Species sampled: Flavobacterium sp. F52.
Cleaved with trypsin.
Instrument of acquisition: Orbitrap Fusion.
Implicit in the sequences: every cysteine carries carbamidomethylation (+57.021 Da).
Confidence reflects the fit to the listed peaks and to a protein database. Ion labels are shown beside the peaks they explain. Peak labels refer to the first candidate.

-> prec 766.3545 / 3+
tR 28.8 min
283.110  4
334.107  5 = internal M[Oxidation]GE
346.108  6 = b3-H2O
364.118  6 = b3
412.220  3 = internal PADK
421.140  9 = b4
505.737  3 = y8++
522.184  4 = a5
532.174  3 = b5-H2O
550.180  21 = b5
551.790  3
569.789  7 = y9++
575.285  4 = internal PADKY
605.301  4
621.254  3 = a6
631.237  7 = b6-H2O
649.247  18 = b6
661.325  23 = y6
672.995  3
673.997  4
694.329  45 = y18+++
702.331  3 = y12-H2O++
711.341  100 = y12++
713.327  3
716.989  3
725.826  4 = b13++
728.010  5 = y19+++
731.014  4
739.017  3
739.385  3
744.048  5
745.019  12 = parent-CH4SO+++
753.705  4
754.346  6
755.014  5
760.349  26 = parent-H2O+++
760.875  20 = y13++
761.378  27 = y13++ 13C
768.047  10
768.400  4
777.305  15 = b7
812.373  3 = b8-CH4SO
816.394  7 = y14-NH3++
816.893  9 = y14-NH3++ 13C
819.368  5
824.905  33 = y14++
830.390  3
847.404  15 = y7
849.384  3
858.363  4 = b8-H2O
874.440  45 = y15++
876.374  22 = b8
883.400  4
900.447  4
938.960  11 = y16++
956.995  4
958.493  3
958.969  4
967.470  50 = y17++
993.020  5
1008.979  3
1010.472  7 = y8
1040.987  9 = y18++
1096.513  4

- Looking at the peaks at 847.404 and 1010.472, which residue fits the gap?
  Gap 163.068: tyrosine (Y), residue mass 163.063.

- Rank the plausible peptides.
  DTM[Oxidation]GEVQVPADKYWGAQTER
Confidence: 0.99